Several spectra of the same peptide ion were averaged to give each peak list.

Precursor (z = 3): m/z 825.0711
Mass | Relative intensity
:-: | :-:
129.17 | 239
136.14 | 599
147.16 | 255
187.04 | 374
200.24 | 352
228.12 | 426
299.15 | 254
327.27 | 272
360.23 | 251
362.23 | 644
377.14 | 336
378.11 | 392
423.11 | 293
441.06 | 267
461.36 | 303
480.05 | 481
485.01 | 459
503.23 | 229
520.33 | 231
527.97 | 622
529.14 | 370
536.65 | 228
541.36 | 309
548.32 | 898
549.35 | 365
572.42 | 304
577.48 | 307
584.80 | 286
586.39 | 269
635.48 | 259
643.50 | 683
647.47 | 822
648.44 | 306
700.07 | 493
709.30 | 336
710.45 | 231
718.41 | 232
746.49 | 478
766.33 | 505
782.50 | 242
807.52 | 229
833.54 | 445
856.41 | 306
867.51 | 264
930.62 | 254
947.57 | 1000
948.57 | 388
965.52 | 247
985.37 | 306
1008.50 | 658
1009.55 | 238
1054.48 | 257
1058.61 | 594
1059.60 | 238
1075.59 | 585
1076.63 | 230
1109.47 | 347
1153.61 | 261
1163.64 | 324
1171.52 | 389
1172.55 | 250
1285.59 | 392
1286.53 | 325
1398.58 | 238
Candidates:
1. LNESHQM[Oxidation]ESVNIQNSVVSVSQK	confident, 99%
Mods: oxidation on M7
Formula: C101H169N31O39S
Explained intensity: 53%
Backbone bonds with an ion: 16 of 21
Stretches of unproven order: L1-N2, E3-Q6, S20-Q21
Ions assigned: 947.57 -> y9, 548.32 -> y5, 647.47 -> y6, 643.50 -> b11 2+, 362.23 -> y3, 1075.59 -> y10, 700.07 -> b12 2+, 746.49 -> y7, 833.54 -> y8, 228.12 -> b2, 1285.59 -> b11, 1171.52 -> b10, 948.57 -> y9 M+1, 549.35 -> y5 M+1, 200.24 -> a2, 709.30 -> b6, 1286.53 -> b11 M+1, 648.44 -> y6 M+1, 985.37 -> b8, 856.41 -> b7, 461.36 -> y4, 586.39 -> b10 2+ or y11-NH3 2+, 1153.61 -> b10-H2O, 1054.48 -> b9-H2O, 147.16 -> y1, 930.62 -> y9-NH3, 1172.55 -> b10 M+1, 129.17 -> y1-H2O, 1398.58 -> b12, 1076.63 -> y10 M+1, 536.65 -> b9 2+

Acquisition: The sample was sourced from Zea mays. Tandem mass spectra were obtained by HCD. Low-resolution MS/MS; allow 0.5 m/z on fragment masses.